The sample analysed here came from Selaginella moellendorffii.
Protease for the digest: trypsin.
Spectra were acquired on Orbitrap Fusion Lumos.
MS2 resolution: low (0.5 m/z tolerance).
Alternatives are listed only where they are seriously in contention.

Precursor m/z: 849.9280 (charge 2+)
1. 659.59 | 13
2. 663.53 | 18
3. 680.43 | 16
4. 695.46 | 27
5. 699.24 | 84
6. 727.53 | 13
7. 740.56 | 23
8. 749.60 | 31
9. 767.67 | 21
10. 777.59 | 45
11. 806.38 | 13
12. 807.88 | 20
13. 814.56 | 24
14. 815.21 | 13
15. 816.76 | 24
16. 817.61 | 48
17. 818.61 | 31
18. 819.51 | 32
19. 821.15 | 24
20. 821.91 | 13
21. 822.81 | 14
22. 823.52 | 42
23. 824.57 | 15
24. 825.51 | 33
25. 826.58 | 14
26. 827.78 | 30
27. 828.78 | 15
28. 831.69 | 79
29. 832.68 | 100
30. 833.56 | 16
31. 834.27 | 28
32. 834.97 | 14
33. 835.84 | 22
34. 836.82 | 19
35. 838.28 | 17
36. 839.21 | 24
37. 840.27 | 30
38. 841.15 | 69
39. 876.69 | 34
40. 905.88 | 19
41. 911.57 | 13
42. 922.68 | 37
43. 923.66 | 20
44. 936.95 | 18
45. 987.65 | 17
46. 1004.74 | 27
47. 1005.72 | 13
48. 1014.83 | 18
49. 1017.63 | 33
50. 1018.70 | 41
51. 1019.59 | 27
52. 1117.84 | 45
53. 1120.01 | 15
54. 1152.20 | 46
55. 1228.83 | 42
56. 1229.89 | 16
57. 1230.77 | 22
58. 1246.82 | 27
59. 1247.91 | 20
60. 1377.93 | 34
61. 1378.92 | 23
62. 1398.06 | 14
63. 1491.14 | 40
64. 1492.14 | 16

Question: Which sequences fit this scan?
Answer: AHLMEIQVNGGTTAEK
Match confidence: very high, 99%
Other possibilities: -

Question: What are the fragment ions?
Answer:
- y7, 663.53
- b6, 695.46
- y8, 777.59
- b7, 823.52
- b7 isotope, 824.57
- precursor-H2O^2+, 841.15
- y9, 876.69
- b8, 922.68
- b8 isotope, 923.66
- y10-NH3, 987.65
- y10, 1004.74
- y10 isotope, 1005.72
- b9-H2O, 1018.70
- b9-H2O isotope, 1019.59
- y11, 1117.84
- y12, 1246.82
- y12 isotope, 1247.91
- y13, 1377.93
- y13 isotope, 1378.92
- y14, 1491.14
- y14 isotope, 1492.14

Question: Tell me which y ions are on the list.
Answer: y7, y8, y9, y10, y11, y12, y13 and y14.

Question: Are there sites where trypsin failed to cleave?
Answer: Zero.

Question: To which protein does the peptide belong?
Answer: 60S ribosomal protein L3 (SELMODRAFT_267945, D8RYD9), residues 179 to 194 (other genes whose proteins hold it: 1).